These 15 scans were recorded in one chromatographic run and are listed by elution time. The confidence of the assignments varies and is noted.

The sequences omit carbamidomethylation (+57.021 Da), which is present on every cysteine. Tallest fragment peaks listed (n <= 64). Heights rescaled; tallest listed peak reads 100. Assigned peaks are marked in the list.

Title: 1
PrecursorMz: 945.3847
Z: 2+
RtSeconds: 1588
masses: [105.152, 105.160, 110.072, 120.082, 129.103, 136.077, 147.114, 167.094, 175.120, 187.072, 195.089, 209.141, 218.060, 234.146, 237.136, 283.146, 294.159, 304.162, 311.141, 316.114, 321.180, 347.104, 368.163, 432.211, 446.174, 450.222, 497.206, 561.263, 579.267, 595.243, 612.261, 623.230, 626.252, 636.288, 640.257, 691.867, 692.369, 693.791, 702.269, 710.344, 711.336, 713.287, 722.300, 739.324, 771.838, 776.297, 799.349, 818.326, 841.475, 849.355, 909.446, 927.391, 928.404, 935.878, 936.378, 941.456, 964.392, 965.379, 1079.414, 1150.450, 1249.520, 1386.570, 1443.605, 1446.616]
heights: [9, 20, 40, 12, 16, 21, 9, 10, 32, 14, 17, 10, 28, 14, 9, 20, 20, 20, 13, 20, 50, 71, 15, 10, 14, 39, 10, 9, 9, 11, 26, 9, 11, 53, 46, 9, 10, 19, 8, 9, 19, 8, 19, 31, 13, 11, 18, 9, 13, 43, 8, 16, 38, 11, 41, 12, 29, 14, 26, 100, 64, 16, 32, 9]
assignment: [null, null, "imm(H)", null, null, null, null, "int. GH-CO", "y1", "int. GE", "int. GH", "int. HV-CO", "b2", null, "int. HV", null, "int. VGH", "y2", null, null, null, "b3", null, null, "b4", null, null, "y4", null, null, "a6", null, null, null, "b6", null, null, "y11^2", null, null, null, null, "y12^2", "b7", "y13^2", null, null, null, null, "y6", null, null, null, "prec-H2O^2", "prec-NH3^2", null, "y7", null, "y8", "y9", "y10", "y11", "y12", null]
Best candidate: CGEVGHVADDCQQEER picked at isotope +1
Match confidence: secure
Elemental formula: C72H113N25O31S2; Calculated mass: 1887.7476 Da; Residues whose order the peaks leave open: C1-G2, C11-Q12, Q13-E14

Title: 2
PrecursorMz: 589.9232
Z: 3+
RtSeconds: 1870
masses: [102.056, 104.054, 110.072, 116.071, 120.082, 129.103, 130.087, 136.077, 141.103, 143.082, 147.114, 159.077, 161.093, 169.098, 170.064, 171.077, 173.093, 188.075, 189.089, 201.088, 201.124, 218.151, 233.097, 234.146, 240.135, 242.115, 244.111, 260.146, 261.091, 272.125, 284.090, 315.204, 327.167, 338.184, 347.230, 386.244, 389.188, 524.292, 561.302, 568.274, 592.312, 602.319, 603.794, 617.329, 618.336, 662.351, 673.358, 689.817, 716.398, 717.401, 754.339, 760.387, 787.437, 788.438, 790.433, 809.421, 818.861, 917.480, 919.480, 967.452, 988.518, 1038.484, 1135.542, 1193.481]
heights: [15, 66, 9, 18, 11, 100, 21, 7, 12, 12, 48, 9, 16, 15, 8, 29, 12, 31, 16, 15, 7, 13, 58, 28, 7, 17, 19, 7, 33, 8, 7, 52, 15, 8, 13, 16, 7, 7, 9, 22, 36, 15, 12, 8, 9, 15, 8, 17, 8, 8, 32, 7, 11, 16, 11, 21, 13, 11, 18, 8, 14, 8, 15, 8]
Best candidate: no peptide assigned

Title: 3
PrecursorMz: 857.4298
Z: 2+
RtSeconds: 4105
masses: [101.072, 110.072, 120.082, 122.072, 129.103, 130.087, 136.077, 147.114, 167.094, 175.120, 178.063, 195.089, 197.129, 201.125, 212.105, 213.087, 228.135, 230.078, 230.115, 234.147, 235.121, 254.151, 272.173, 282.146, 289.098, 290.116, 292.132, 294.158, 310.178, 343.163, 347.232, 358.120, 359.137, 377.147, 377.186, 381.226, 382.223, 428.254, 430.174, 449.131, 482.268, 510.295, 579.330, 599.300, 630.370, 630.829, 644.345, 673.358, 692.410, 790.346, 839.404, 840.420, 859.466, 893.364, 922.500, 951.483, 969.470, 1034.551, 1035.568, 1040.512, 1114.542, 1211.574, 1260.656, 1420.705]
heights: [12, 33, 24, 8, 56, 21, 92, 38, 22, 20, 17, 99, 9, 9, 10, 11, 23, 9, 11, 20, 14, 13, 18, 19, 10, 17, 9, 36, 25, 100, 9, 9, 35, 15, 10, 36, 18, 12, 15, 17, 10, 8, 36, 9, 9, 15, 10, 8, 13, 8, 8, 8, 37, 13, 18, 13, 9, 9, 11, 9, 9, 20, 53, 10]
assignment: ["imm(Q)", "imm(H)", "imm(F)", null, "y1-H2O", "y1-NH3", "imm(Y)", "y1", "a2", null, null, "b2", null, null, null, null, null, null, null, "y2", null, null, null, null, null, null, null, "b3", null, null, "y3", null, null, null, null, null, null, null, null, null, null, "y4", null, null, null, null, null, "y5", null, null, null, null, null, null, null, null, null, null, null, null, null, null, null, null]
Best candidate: GHVSQNAAFQYYLSK picked at isotope +1
Match confidence: secure
Elemental formula: C78H113N21O23; Calculated mass: 1711.8318 Da; Residues whose order the peaks leave open: G1-H2, S4-Q10

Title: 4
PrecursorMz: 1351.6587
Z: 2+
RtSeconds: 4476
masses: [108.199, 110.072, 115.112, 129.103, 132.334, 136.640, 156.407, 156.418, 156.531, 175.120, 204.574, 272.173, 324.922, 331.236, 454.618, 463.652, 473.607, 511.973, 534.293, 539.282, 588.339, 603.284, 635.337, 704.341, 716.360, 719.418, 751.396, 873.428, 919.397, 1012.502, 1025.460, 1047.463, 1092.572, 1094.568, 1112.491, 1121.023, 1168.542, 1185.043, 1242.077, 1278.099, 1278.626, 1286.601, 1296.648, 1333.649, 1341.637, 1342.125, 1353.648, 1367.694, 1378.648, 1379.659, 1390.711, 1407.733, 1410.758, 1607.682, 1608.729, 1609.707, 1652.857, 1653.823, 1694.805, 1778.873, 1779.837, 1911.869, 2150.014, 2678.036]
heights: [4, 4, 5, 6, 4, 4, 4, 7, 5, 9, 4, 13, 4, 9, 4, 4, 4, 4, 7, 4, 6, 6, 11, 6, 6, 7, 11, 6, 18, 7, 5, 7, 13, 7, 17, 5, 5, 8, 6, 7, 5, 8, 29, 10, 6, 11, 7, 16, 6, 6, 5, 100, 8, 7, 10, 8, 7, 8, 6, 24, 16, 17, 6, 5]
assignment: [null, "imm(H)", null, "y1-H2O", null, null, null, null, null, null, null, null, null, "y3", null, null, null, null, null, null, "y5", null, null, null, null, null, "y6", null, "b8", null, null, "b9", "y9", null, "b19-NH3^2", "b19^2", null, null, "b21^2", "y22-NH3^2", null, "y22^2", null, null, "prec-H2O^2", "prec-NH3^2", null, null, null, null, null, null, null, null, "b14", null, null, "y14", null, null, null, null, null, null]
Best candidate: KHGHNETDQPSFTQ(deam)PLMYQEIAK picked at isotope +2
Match confidence: uncertain
Other possibilities: KHGHNETDQPSFTQPLMYQEIAK picked at isotope +3, outside chance
Deamidation and a 13C precursor both add about 1 Da.

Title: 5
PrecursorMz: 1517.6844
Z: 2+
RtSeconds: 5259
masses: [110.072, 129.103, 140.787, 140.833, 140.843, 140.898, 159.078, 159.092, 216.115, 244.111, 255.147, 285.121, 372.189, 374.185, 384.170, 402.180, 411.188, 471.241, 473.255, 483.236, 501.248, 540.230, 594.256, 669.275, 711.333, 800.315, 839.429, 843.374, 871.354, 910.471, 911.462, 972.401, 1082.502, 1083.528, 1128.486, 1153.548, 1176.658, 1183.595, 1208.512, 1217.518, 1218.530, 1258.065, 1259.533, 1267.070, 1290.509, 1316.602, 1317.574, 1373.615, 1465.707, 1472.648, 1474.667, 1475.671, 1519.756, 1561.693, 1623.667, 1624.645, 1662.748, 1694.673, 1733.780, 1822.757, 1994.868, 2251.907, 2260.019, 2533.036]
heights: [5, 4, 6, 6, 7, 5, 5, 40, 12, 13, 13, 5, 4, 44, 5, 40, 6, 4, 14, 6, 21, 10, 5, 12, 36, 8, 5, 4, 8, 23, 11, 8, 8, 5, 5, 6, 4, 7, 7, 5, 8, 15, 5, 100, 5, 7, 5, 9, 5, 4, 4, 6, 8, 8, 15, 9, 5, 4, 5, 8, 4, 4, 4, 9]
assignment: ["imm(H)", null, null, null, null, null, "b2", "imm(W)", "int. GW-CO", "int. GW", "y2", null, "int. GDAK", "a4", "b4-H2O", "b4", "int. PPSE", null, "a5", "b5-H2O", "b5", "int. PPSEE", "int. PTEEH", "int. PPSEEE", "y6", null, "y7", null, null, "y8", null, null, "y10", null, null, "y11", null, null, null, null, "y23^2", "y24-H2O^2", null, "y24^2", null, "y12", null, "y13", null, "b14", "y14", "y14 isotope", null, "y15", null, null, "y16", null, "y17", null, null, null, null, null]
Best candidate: SAGWVPPSEEEMATSTGYAGDAKPTEEHV picked at isotope +1
Match confidence: secure
Elemental formula: C130H193N33O49S; Calculated mass: 3032.3346 Da; Residues whose order the peaks leave open: S1-A2, G3-W4, P7-M12, G20-D21, P24-E27, H28-V29

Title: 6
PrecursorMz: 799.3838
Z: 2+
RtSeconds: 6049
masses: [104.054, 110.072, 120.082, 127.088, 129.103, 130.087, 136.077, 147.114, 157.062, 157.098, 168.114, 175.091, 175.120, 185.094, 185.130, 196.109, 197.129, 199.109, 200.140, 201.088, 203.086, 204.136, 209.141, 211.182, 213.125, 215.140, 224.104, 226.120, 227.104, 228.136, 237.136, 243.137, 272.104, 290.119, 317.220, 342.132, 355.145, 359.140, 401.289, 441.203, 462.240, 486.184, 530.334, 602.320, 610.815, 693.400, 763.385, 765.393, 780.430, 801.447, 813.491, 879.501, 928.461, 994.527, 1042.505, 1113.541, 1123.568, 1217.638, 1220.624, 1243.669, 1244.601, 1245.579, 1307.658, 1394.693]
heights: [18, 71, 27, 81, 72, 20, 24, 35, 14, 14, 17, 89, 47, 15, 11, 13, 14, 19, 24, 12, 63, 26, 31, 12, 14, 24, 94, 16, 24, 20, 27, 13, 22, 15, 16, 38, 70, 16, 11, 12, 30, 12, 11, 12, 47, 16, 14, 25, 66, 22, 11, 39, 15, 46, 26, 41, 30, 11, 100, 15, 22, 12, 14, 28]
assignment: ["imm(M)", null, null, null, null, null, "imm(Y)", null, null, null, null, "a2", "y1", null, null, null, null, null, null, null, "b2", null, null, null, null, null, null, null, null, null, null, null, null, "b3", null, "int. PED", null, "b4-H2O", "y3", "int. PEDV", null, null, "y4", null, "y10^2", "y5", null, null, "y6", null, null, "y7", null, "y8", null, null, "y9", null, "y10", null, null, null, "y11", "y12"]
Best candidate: AMSSPEDVSYEILR picked at isotope +1
Match confidence: secure
Elemental formula: C68H109N17O25S; Calculated mass: 1595.7501 Da; Residues whose order the peaks leave open: A1-M2

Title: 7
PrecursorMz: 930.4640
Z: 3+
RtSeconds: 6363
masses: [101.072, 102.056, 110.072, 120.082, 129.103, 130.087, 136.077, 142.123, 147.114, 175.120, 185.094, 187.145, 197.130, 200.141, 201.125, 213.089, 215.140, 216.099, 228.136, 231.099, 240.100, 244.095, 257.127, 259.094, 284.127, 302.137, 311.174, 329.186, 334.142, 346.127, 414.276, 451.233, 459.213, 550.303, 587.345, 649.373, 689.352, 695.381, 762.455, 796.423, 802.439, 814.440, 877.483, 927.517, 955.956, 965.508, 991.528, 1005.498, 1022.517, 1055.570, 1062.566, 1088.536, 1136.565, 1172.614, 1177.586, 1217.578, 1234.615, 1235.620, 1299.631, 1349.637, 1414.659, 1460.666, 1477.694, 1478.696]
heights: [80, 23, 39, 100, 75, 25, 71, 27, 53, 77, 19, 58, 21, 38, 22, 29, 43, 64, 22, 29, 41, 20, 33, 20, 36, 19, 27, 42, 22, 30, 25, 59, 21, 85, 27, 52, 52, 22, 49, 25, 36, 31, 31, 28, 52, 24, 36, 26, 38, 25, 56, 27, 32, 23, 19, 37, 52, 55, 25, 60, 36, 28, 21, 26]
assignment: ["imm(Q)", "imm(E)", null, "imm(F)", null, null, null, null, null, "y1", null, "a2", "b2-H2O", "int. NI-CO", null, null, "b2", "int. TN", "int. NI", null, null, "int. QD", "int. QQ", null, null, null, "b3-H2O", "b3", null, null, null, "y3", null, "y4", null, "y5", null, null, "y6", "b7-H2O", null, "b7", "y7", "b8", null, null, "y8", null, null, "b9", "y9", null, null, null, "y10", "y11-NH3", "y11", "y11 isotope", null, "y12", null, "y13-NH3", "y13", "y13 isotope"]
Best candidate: LTNIDKELQQQQDGDANDLVVFER picked at isotope +1
Match confidence: outside chance
Other possibilities: LTNIDKELQQQ(deam)QDGDANDLVVFER, outside chance; LTNIDKELQQ(deam)QQDGDANDLVVFER, outside chance; LTNIDKELQQQQ(deam)DGDANDLVVFER, outside chance
Deamidation and a 13C precursor both add about 1 Da.

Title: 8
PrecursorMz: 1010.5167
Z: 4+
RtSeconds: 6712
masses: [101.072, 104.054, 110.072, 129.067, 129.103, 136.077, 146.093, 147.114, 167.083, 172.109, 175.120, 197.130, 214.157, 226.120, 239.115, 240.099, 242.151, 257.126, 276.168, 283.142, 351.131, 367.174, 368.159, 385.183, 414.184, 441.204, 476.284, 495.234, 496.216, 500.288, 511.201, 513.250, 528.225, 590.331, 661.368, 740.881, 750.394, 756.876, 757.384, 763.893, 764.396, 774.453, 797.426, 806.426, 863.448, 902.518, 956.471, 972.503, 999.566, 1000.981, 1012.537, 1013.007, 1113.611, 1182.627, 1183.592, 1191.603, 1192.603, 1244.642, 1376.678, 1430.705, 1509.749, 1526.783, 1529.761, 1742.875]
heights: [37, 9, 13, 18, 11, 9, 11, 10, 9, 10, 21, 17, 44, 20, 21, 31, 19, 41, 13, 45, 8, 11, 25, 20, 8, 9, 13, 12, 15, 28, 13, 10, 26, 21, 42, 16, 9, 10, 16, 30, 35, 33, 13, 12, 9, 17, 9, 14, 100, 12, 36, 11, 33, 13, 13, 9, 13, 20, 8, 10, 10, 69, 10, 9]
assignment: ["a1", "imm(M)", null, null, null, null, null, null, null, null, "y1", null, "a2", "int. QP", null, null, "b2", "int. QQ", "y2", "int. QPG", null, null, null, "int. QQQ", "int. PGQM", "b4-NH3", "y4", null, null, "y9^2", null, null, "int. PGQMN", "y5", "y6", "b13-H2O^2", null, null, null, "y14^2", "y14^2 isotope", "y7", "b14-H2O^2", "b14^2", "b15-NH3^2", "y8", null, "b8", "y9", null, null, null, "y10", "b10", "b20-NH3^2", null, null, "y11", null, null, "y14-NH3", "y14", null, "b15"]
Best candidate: QISEMLNRPISTQLMQQQQQQPGQMNPQLANSLTR picked at isotope +2
Match confidence: favoured

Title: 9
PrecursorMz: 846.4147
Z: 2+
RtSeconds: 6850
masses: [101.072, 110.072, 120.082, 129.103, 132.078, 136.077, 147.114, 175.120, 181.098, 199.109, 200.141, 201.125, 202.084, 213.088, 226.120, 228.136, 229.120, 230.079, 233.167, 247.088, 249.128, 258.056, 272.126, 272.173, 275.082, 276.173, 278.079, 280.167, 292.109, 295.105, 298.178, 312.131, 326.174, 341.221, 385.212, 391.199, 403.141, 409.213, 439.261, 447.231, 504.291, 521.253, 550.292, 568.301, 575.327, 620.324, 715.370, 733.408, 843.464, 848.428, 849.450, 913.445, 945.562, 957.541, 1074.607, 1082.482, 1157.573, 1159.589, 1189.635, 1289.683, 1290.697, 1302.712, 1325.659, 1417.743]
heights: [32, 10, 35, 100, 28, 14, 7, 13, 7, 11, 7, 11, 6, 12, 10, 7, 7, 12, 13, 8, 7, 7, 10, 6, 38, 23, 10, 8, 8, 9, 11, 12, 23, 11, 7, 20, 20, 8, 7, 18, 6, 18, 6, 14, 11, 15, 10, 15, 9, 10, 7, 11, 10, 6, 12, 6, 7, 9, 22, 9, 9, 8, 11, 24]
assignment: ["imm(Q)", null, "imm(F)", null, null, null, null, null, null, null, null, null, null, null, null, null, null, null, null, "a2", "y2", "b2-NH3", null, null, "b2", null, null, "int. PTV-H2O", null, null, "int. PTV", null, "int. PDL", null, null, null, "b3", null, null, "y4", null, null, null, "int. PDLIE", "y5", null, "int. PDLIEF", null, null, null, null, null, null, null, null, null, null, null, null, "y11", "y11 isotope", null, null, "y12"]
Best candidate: NCQPDLIEFKPTVM
Match confidence: favoured

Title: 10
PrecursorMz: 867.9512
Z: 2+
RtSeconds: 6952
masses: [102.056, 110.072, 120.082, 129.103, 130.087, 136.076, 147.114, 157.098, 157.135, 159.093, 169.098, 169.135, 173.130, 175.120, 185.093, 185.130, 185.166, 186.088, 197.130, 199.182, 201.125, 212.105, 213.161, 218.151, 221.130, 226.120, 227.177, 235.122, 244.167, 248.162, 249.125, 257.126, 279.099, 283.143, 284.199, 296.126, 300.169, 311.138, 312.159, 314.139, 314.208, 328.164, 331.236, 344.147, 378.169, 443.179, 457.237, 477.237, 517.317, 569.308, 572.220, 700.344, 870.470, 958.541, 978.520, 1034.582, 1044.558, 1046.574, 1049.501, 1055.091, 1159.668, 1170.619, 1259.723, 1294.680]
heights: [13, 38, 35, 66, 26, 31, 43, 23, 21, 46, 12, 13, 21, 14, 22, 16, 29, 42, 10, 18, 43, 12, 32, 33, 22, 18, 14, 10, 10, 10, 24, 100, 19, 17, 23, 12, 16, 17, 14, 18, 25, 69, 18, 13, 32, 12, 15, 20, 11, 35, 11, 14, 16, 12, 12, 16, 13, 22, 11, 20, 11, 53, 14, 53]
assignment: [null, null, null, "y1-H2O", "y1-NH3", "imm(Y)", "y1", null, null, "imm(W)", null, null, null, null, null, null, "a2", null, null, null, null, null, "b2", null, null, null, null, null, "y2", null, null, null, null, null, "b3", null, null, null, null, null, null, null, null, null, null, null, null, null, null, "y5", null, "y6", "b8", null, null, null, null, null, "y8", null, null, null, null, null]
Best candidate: VIAIDATWYMPNNPK picked at isotope +2
Match confidence: secure
Elemental formula: C80H121N19O22S; Calculated mass: 1731.8654 Da; Residues whose order the peaks leave open: V1-I2, I4-T7, P11-N13

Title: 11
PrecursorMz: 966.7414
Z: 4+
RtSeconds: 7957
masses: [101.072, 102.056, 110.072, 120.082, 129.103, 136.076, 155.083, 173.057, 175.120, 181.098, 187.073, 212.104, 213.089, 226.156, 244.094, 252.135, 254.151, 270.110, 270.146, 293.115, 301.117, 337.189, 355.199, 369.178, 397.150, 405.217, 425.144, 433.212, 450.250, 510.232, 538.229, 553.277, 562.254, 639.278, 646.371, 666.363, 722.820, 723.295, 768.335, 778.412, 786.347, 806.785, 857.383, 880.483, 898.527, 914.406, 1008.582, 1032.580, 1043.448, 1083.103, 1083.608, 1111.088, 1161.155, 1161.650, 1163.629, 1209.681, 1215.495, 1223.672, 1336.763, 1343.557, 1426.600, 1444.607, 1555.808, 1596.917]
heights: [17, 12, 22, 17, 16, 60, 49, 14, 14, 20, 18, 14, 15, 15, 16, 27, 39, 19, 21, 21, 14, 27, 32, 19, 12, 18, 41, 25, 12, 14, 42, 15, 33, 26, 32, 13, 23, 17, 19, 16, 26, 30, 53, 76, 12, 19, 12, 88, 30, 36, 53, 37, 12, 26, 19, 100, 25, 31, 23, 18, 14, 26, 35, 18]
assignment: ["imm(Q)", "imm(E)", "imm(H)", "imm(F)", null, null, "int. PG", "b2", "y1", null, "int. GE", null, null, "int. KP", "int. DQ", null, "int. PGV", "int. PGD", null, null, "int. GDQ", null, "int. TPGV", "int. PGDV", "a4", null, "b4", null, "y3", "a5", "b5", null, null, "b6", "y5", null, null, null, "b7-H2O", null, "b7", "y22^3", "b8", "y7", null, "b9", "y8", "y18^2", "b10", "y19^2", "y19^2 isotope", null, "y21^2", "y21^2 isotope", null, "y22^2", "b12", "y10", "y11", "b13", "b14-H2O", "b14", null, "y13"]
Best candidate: DGDHITFAGEGDQTPGVTPGDVVFIISQKPHPVFQR picked at isotope +2
Match confidence: secure
Elemental formula: C173H261N47O54; Calculated mass: 3860.9122 Da; Residues whose order the peaks leave open: D1-G2, D3-H4, G11-D12, G16-V17, P19-V23, F24-I25, S27-Q28, P30-H31, P32-V33, F34-Q35

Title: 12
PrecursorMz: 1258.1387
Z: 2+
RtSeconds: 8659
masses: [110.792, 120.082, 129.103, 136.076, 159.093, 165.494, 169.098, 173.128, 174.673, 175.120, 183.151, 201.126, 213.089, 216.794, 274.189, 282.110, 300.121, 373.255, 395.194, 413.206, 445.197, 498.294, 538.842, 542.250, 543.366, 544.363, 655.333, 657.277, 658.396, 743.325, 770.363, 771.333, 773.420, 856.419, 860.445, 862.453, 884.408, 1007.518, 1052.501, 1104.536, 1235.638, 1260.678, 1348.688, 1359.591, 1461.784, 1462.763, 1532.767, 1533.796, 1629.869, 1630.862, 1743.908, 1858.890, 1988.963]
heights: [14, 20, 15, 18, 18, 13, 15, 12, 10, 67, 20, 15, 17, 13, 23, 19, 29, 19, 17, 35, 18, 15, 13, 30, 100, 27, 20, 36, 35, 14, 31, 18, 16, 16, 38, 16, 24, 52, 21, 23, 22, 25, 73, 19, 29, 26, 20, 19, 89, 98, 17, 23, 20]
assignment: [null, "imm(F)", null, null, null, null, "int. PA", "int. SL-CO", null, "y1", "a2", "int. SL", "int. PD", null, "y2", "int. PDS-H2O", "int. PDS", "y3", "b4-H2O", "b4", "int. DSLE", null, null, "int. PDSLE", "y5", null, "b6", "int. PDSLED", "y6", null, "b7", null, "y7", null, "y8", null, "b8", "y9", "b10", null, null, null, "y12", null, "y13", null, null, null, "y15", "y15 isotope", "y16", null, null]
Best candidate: IPDSLEDNPAINNIFSDDGIVVR picked at isotope +2
Match confidence: secure
Elemental formula: C109H173N29O39; Calculated mass: 2512.2445 Da; Residues whose order the peaks leave open: I1-S4, L5-E6, P9-A10, N12-I14, G19-I20

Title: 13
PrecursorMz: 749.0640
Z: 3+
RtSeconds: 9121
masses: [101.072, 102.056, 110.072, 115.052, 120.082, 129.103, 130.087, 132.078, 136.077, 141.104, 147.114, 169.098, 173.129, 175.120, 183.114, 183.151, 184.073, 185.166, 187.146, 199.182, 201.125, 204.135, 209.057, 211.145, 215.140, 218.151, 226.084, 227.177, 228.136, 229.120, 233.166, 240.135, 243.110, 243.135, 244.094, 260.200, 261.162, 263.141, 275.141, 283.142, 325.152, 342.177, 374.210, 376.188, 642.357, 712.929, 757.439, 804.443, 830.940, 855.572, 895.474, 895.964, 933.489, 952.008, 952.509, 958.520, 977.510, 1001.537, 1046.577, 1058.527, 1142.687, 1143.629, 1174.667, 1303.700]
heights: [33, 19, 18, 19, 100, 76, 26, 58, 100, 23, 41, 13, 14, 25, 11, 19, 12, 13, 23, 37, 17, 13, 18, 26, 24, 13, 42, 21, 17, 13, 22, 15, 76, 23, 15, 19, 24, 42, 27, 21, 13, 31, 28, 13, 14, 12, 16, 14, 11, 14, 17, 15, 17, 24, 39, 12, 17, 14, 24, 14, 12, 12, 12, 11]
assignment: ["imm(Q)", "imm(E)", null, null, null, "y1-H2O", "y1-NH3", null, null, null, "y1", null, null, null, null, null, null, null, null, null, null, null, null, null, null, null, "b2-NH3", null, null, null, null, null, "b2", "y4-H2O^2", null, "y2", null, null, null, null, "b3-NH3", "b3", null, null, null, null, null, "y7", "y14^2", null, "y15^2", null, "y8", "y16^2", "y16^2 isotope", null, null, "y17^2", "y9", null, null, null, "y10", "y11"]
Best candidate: NQVLEEEVEKLETSLNEIK picked at isotope +1
Match confidence: secure
Elemental formula: C96H162N24O37; Calculated mass: 2243.1533 Da; Residues whose order the peaks leave open: N1-Q2, E6-V8, T13-E17

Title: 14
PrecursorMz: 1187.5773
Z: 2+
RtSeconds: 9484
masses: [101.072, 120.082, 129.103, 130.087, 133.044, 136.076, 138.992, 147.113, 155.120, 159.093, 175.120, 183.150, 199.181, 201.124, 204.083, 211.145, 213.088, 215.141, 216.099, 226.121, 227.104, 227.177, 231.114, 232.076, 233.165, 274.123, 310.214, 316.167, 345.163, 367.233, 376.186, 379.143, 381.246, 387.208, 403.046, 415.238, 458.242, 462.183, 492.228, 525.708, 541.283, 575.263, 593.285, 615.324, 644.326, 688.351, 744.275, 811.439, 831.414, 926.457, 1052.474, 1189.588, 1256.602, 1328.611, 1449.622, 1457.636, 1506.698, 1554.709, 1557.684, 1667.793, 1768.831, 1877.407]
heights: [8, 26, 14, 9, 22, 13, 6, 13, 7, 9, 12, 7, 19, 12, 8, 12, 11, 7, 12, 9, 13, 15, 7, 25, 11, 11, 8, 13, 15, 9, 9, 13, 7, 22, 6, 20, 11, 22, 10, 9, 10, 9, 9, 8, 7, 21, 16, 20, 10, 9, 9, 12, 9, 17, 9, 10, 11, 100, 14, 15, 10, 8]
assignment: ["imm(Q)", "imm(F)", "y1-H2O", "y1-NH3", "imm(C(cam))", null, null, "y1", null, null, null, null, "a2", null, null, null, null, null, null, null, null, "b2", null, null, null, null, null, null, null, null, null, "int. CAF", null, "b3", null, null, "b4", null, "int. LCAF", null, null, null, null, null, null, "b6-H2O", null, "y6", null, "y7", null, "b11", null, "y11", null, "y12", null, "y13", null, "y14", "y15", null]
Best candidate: ILCAFTLPEGSEEDFQEFLK picked at isotope +1
Match confidence: secure
Elemental formula: C108H161N23O35S; Calculated mass: 2372.1246 Da; Residues whose order the peaks leave open: G10-S11, F15-L19

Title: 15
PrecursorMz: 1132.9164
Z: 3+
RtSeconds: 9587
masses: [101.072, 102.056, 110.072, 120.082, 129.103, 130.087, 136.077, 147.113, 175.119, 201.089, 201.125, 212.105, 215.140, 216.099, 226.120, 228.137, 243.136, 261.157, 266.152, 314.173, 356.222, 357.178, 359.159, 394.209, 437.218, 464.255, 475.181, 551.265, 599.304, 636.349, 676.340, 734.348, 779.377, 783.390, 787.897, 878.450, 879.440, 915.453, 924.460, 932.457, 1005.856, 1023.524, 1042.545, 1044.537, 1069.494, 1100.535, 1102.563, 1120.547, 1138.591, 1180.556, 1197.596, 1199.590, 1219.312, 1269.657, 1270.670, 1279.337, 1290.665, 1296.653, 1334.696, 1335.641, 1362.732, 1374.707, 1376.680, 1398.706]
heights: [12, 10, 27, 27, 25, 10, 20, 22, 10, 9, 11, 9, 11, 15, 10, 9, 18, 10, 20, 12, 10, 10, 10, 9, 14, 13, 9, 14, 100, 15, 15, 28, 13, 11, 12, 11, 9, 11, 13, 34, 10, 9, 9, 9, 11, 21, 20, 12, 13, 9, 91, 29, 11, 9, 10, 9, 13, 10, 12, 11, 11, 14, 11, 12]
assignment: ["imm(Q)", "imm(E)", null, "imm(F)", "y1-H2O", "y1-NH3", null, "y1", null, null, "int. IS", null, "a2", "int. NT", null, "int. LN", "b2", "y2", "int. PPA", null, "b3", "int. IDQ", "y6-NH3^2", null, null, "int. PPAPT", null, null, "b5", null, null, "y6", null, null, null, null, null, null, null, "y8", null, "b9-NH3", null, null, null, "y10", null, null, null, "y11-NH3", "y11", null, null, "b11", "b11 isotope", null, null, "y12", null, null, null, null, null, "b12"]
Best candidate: LEIDQLNTLTQEIISQGSDVPPAPTPDNFNK picked at isotope +2
Match confidence: probable
Elemental formula: C148H236N38O53; Calculated mass: 3393.6940 Da; Residues whose order the peaks leave open: L1-E2, D4-Q5, L6-Q11, I13-D19, P22-A23, P24-T25, P26-F29

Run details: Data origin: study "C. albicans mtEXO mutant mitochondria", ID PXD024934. The sample originates from Candida albicans. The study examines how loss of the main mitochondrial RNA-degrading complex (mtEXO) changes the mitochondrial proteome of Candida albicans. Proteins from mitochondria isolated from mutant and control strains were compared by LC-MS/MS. Sample conditions: material: isolated mitochondria; extract: FASP trypsin digest. The protease here was trypsin. Note that the data were acquired on LTQ Orbitrap Elite with HCD fragmentation.